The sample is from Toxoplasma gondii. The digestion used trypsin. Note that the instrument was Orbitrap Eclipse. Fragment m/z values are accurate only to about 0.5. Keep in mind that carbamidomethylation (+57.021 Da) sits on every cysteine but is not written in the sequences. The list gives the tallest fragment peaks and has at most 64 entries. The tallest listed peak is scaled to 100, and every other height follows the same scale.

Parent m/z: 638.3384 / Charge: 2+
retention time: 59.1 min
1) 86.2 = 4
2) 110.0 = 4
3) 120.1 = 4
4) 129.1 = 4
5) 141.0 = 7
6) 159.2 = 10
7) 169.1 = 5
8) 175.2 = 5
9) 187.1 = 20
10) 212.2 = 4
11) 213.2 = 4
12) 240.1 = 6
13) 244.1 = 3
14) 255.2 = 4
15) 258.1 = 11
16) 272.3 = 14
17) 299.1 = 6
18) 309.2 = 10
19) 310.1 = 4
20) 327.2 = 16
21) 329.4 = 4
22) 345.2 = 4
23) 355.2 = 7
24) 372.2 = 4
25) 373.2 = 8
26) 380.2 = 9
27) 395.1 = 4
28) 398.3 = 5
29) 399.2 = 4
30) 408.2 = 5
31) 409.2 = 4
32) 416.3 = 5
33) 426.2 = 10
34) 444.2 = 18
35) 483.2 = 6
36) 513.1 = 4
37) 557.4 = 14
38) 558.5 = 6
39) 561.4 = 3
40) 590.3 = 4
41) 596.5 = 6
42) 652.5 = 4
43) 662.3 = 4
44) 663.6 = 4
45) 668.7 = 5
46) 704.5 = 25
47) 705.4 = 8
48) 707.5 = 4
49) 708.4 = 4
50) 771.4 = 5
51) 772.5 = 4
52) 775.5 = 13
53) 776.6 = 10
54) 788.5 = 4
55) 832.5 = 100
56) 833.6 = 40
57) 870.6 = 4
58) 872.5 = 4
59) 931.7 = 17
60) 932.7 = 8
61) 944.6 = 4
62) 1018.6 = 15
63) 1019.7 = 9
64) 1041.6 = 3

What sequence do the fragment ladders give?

The precursor's neutral mass is 1274.662 Da, given m/z 638.3384 and charge 2+.

y-ion ladder, read starting at the C-terminus, from H2O plus a proton (19.018):
y1 175.2: +156.2 = R
y2 272.3: +97.1 = P
y3 373.2: +100.9 = T
y5 557.4: +184.2 = a gap (could be A + L/I, or P + S, in either order)
y6 704.5: +147.1 = F
y7 775.5: +71.0 = A
y8 832.5: +57.0 = G
y9 931.7: +99.2 = V
y10 1018.6: +86.9 = S
Beyond the last y ion, up to the whole peptide (MH+): 257.1 = a gap (could be A + W, or C(+57.02) + P, or E + K/Q, or R + T, in either order)

b series (read from the N-terminus; start 1.007, a proton):
b 187.1: +186.1 = a gap (could be W, or A + D, or E + G, or S + V, in either order)
b 258.1: +71.0 = A
b 345.2: +87.1 = S

Putting the steps together: {186.1}ASVGAF{184.2}TPR. This is not a full sequence.

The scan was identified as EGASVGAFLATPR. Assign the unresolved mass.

186.1 Da is EG, whose residues add up to 186.064.
184.2 Da is LA, whose residues add up to 184.121.
Total: 1274.662 Da calculated, 1274.662 Da from the precursor.

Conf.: very strong
Peak identities: 832.5 [y_8] | 833.6 [y_8 M+1] | 704.5 [y_6] | 187.1 [b_2] | 444.2 [b_5 or y_4] | 931.7 [y_9] | 327.2 [b_4-H2O] | 1018.6 [y_10] | 557.4 [y_5] | 272.3 [y_2] | 775.5 [y_7] | 258.1 [b_3] | 426.2 [b_5-H2O] | 159.2 [a_2] | 1019.7 [y_10 M+1] | 705.4 [y_6 M+1] | 932.7 [y_9 M+1] | 373.2 [y_3] | 355.2 [y_3-H2O] | 240.1 [b_3-H2O] | 558.5 [y_5 M+1] | 483.2 [b_6-H2O] | 169.1 [b_2-H2O] | 175.2 [y_1] | 416.3 [a_5] | 120.1 [Imm-F] | 345.2 [b_4] | 86.2 [Imm-L/I] | 255.2 [y_2-NH3]